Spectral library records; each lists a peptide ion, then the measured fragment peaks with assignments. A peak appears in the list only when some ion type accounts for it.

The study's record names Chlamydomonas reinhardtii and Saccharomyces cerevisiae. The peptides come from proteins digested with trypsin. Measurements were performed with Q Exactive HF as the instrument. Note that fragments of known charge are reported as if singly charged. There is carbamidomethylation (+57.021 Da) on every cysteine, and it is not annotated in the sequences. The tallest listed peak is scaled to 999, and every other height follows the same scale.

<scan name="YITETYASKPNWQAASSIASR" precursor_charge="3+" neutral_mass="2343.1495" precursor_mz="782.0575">
<mz>175.119 249.160 277.156 332.146 620.342 691.377 708.375 762.416 787.419 890.477 975.492 1034.500 1287.645 1736.889 1837.932</mz>
<height>243 558 146 63 75 109 78 342 125 116 83 160 999 137 160</height>
<ion>"y1" "a2" "b2" "int TET" "y6" "y7" "y13++" "y8" "y15++" "y9" "y18-NH3++" "y19++" "y12" "y16" "y17"</ion>
</scan>
Certainty: 99%

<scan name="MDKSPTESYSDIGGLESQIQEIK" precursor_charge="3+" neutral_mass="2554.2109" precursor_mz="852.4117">
<mz>199.108 215.141 216.100 228.135 243.135 260.198 371.231 389.240 415.182 444.192 462.203 500.272 511.219 517.298 630.387 758.440 789.353 845.474 858.373 876.370 956.494 974.516 1087.585 1144.630 1183.615 1201.641 1241.491 1314.707 1354.588 1468.605</mz>
<height>59 105 53 75 68 81 66 45 83 59 115 78 55 214 153 68 92 486 52 63 156 579 98 199 92 999 439 66 67 55</height>
<ion>"int PT" "int LE-CO" "int SQ" "int IGG" "int LE" "y2" "y3-H2O" "y3" "int SPTE" "b4-H2O" "b4" "y4-NH3" "b9-H2O++" "y4" "y5" "y6" "b7" "y7" "b8-H2O" "b8" "y8-H2O" "y8" "y9" "y10" "y11-H2O" "y11" "b11" "y12" "b12" "b14"</ion>
</scan>
Certainty: 99%

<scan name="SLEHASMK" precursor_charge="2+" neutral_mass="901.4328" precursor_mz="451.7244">
<mz>84.045 84.081 86.097 102.056 110.071 129.102 130.086 147.113 173.129 201.124 278.154 287.144 342.658 365.186 408.208 436.224 573.283 684.318 702.324 902.440</mz>
<height>56 476 280 56 102 957 219 469 999 220 51 59 145 119 52 186 197 59 225 300</height>
<ion>"E-H2O immonium" "K-NH3 immonium" "L/I immonium" "E immonium" "H immonium" "y1-H2O" "y1-NH3" "y1" "a2" "b2" "y2" "y5++" "y6-H2O++" "y3" "y7++" "y4" "y5" "y6-H2O" "y6" "p"</ion>
</scan>
Certainty: 99%

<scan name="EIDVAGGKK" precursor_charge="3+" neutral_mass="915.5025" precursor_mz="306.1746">
<mz>72.081 84.045 84.081 86.097 88.040 101.107 102.055 129.102 130.087 147.113 195.130 215.139 225.123 230.648 243.145 275.208 286.141 314.182 328.689 329.182 332.229 340.153 389.250 460.288 559.357 674.381</mz>
<height>368 197 129 399 52 24 61 453 70 114 55 104 100 91 70 38 17 54 22 47 29 51 465 999 66 113</height>
<ion>"V immonium" "E-H2O immonium" "K-NH3 immonium" "L/I immonium" "D immonium" "K immonium" "a1" "y1-H2O" "y1-NH3" "y1" "y4++" "a2" "b2-H2O" "y5++" "int GGK" "y2" "int DVA" "int AGGK" "y7-H2O++" "y7-NH3++" "y3" "b3-H2O" "y4" "y5" "y6" "y7"</ion>
</scan>
Certainty: 99%